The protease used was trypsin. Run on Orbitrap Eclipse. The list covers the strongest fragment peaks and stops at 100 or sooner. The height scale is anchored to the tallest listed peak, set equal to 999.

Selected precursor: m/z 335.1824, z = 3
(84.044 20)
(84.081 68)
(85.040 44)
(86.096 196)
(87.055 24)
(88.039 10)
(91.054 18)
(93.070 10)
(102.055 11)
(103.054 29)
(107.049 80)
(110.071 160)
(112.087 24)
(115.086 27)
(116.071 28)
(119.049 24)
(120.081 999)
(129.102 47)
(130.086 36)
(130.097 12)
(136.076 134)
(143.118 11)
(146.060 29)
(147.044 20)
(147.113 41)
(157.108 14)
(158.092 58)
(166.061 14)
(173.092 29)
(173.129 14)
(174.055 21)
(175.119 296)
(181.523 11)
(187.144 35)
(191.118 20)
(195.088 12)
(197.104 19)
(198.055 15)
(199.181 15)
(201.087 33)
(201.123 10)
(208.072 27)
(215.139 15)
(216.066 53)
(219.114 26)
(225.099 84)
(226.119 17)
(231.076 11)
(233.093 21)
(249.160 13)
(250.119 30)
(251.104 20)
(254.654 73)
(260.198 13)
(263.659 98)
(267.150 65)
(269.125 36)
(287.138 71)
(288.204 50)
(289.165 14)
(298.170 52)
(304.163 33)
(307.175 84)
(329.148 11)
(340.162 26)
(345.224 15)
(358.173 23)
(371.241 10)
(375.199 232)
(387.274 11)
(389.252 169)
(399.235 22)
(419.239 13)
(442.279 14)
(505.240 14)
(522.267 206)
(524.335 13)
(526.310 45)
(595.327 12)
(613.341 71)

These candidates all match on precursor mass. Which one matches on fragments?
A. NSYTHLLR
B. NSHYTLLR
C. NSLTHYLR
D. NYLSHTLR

Answer: D, NYLSHTLR. b and y ion matches: 2 for A, 2 for B, 2 for C and 7 for D.

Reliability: 99%
Ions assigned:
| m/z | ion |
|---|---|
| 175.119 | y(1) |
| 288.204 | y(2) |
| 389.252 | y(3) |
| 526.310 | y(4) |
| 263.659 | y(4)(2+) |
| 613.341 | y(5) |
| 307.175 | y(5)(2+) |
| 157.108 | y(1)-H2O |
| 158.092 | y(1)-NH3 |
| 371.241 | y(3)-H2O |
| 254.654 | y(4)-H2O(2+) |
| 595.327 | y(5)-H2O |
| 298.170 | y(5)-H2O(2+) |
| 87.055 | a(1) |
| 250.119 | a(2) |
| 86.096 | L/I immonium |
| 110.071 | H immonium |
| 112.087 | R-NH3 immonium |
| 136.076 | Y immonium |